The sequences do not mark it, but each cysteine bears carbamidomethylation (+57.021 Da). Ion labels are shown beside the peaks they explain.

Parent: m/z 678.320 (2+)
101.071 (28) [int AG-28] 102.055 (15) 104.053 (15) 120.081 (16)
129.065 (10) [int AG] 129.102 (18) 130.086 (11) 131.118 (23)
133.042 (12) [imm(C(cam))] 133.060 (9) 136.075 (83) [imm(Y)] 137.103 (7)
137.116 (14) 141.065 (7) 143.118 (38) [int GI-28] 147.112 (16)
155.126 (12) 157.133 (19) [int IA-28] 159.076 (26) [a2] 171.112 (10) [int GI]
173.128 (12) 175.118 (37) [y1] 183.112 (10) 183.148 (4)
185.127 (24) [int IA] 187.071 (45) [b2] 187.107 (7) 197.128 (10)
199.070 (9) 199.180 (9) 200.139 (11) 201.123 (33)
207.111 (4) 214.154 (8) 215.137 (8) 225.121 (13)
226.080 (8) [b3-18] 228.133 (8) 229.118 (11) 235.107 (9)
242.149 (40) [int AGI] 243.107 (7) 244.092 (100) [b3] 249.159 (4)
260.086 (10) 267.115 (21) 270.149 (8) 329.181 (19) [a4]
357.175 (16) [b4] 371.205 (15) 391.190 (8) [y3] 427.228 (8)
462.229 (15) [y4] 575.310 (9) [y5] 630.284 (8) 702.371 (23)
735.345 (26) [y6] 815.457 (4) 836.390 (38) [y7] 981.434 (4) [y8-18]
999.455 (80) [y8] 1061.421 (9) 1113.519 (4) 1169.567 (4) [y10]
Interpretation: DAGIYTCIATN[Deamidated]R (prob. 99%)
Modifications: deamidation on N11
Elemental formula: C56H90N16O21S
Monoisotopic mass: 1354.6187 Da
Protein's organism: Homo sapiens
Residues whose order the peaks leave open: D1-A2, T10-N11

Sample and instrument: The sample under study is from Homo sapiens. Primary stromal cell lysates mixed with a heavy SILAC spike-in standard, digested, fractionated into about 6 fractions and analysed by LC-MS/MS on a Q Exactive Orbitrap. Sample details: method: SILAC spike-in standard, Q Exactive LC-MS/MS. Digest: trypsin. Precursors were fragmented using HCD.